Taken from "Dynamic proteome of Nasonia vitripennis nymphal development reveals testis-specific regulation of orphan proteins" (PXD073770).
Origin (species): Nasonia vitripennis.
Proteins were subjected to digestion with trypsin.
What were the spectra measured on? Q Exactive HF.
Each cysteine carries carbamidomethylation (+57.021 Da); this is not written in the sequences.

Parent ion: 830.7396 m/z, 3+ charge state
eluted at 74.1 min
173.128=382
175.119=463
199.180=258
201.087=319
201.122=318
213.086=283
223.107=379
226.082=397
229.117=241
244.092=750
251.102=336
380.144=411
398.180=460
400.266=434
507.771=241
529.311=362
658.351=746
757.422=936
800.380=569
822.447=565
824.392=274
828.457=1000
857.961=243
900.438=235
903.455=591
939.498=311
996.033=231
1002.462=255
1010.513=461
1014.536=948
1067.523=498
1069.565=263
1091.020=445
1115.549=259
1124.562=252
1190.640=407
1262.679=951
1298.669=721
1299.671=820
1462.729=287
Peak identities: 828.457 is y7, 1014.536 is y8, 757.422 is y6, 1299.671 is y11, 244.092 is b2, 658.351 is y5, 1067.523 is y18^2, 175.119 is y1, 400.266 is y3, 226.082 is b2-H2O, 529.311 is y4, 201.122 is ID-CO internal, 1462.729 is y12, 1115.549 is y19-NH3^2, 507.771 is y8^2, 229.117 is ID internal
Top candidate: ENIDEDIAKYDGIWAVEEPKR
Estimated probability: 99%
Monoisotopic mass: 2489.2074 Da; Mass error: -4.2 ppm; Explained intensity: 48%; Bond coverage: 11 of 20; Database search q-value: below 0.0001; Protein match: Calnexin (100124226, A0A7M7QIR3); Protein's organism: Nasonia vitripennis; Observed mass: 2489.197 Da; Residues whose order the peaks leave open: E1-N2, D4-K9, D11-I13, P19-K20